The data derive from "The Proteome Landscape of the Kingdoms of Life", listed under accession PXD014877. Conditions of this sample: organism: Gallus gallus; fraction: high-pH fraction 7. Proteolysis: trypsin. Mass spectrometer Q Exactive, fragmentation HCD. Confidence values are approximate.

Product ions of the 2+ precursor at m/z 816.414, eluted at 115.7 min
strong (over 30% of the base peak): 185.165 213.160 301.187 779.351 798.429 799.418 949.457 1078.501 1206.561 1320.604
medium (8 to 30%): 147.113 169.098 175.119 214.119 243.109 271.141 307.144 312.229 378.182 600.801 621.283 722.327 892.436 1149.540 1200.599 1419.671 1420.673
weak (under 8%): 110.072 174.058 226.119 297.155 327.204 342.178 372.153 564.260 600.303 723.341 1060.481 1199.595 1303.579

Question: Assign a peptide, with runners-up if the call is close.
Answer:
  VLVNGAEGIGTGWAC[+57.0215]K [confident]

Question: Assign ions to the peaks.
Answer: {"b2": 213.160, "y7": 779.351, "a2": 185.165, "y9": 949.457, "y13": 1320.604, "y10": 1078.501, "y12": 1206.561, "y2": 307.144, "y3": 378.182, "y5": 621.283, "y11": 1149.540, "y14 isotope": 1420.673, "y14": 1419.671, "y6": 722.327, "y8": 892.436, "internal VN": 214.119, "b3": 312.229, "internal VNG": 271.141, "y1": 147.113, "internal NGA": 243.109, "y10-H2O": 1060.481, "y13-NH3": 1303.579, "y4": 564.260, "internal VNGA": 342.178, "internal NGAE": 372.153, "internal LVN": 327.204}

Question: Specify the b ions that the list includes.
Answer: b2 and b3.